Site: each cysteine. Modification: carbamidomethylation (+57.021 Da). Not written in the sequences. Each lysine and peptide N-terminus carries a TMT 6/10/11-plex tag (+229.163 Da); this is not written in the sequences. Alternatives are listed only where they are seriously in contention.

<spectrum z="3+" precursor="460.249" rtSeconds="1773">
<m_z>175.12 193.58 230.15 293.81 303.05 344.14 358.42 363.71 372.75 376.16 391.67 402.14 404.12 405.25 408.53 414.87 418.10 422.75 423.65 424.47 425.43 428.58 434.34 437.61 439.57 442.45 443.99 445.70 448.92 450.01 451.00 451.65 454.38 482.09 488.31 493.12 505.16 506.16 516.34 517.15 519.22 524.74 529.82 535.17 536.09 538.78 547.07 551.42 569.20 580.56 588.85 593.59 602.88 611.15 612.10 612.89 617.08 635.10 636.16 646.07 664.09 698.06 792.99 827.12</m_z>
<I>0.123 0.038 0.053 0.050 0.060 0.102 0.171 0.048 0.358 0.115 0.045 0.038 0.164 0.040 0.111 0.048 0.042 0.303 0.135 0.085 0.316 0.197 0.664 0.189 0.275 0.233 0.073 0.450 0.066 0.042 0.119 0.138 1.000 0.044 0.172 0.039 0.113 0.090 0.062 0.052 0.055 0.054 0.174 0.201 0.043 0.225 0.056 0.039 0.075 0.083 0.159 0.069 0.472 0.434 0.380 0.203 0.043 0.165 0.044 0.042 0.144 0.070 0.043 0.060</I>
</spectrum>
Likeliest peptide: RLSEEMTQR (near certain, 99%)
Chemical formula: C53[13C]4H100N17[15N]O19S | Monoisotopic mass: 1377.7237 Da | Explained intensity: 34% | Source protein: Vacuolar protein-sorting-associated protein 36 (Vps36, Q91XD6) | Species: Mus musculus | Measured neutral mass: 1377.725 Da | Residues the ladder does not order: R1-E4
Peak labels: y1 175.12 | y2 303.05 | b4^2 358.42 | y3 404.12 | y3 M+1 405.25 | b5^2 422.75 | parent-H2O^3 454.38 | b6^2 or y8-H2O^2 488.31 | b7-H2O^2 529.82 | y4 535.17 | y4 M+1 536.09 | b7^2 538.78 | b8^2 602.88 | y5 664.09

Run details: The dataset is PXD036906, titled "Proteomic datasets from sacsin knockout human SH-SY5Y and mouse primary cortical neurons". The sample is from Mus musculus. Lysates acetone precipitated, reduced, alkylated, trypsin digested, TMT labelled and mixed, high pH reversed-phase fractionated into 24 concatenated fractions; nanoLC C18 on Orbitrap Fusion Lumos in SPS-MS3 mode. The enzyme used for digestion was trypsin. Ion dissociation was performed by CID. Low-resolution MS/MS; allow 0.5 m/z on fragment masses.